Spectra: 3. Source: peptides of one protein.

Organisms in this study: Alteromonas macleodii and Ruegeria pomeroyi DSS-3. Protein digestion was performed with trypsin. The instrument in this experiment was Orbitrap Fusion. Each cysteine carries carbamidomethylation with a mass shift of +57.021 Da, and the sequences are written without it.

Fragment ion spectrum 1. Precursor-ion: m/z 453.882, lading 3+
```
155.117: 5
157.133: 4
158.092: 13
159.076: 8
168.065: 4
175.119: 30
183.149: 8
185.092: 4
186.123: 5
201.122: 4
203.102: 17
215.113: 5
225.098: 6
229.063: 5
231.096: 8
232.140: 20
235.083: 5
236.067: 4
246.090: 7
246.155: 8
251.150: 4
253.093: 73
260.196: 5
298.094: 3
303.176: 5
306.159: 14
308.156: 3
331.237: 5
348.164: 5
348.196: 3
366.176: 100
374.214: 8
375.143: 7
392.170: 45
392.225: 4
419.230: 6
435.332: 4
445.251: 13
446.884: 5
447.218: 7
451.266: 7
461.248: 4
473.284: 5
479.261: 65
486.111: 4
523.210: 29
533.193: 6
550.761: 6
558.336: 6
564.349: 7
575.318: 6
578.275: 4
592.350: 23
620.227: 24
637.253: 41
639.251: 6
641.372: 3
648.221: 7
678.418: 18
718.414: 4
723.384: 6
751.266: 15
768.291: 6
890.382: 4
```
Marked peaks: {"158.092": "y1-NH3", "175.119": "y1", "215.113": "y2-NH3", "225.098": "a2", "232.140": "y2", "235.083": "b2-H2O", "246.090": "internal-MN", "251.150": "internal-HI", "253.093": "b2", "348.164": "b3-H2O", "366.176": "b3", "375.143": "y3-NH3", "392.170": "y3", "451.266": "a4", "461.248": "b4-H2O", "479.261": "b4", "523.210": "y4", "564.349": "a5", "592.350": "b5", "620.227": "y5-NH3", "637.253": "y5", "723.384": "b6", "751.266": "y6-NH3", "768.291": "y6"}
Proposed peptides:
1. DHIIIMNMCGR | 0.99

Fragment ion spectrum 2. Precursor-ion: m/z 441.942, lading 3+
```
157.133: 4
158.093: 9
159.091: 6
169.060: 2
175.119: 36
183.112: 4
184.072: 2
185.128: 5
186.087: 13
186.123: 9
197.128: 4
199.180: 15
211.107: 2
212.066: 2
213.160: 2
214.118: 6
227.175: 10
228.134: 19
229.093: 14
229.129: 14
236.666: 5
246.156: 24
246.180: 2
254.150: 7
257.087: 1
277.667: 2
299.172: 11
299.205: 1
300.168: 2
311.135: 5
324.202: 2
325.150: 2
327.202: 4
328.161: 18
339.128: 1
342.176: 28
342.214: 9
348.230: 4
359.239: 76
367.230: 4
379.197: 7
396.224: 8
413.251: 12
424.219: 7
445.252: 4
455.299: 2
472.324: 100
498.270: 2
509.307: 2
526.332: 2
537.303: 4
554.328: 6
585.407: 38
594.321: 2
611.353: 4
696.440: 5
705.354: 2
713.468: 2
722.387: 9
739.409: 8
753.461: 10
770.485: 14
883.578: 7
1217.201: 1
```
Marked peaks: {"157.133": "internal-LA-CO", "158.093": "y1-NH3", "175.119": "y1", "185.128": "internal-LA", "186.087": "internal-GQ", "186.123": "internal-NV-CO", "199.180": "internal-II-CO", "211.107": "b2-NH3", "213.160": "internal-VL", "214.118": "internal-NV", "227.175": "internal-II", "228.134": "b2", "229.093": "internal-NN", "229.129": "y2-NH3", "236.666": "y4++", "246.156": "y2", "299.172": "internal-LGQ", "325.150": "b3-NH3", "327.202": "internal-NVL", "328.161": "internal-NNV", "342.176": "b3", "342.214": "y3-NH3", "359.239": "y3", "424.219": "b4-NH3", "455.299": "y4-NH3", "472.324": "y4", "526.332": "a5", "537.303": "b5-NH3", "554.328": "b5", "585.407": "y5", "594.321": "b6-NH3", "611.353": "b6", "696.440": "y6-NH3", "713.468": "y6", "722.387": "b7-NH3", "739.409": "b7", "753.461": "y7-NH3", "770.485": "y7", "883.578": "y8"}
Proposed peptides:
1. INNVLGQIILAR | 0.99

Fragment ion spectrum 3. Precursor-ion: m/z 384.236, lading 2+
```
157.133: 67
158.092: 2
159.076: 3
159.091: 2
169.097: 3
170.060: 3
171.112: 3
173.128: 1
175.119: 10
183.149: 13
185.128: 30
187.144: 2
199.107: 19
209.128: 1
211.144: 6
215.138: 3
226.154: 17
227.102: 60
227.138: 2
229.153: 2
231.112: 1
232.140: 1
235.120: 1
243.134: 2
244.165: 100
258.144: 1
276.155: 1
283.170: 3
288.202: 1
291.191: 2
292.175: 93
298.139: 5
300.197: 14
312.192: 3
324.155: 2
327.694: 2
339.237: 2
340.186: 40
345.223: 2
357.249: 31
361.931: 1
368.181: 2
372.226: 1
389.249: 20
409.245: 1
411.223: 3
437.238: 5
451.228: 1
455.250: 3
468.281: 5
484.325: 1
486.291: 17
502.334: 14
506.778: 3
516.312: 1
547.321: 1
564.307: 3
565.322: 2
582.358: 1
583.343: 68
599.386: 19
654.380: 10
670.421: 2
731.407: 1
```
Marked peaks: {"157.133": "a2", "169.097": "internal-AP", "183.149": "internal-LP-CO", "185.128": "b2", "199.107": "internal-PE-CO", "211.144": "internal-LP", "215.138": "internal-EL-CO", "226.154": "y2-H2O", "227.102": "internal-PE", "227.138": "y2-NH3", "243.134": "internal-EL", "244.165": "y2", "283.170": "y5-H2O++", "292.175": "y5++", "298.139": "internal-APE", "327.694": "y6++", "339.237": "y3-H2O", "340.186": "internal-PEL", "357.249": "y3", "411.223": "b4", "437.238": "internal-PELP", "468.281": "y4-H2O", "486.291": "y4", "583.343": "y5", "654.380": "y6"}
Proposed peptides:
1. LAPELPK | 0.99

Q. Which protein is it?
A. Tryptophan synthase beta chain (trpB, Q5LV94, Ruegeria pomeroyi).

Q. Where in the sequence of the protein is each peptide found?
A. INNVLGQIILAR (99-110), LAPELPK (373-379), DHIIIMNMCGR (380-390).

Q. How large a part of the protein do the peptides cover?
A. The protein has 416 residues and they cover 30 of them (7%).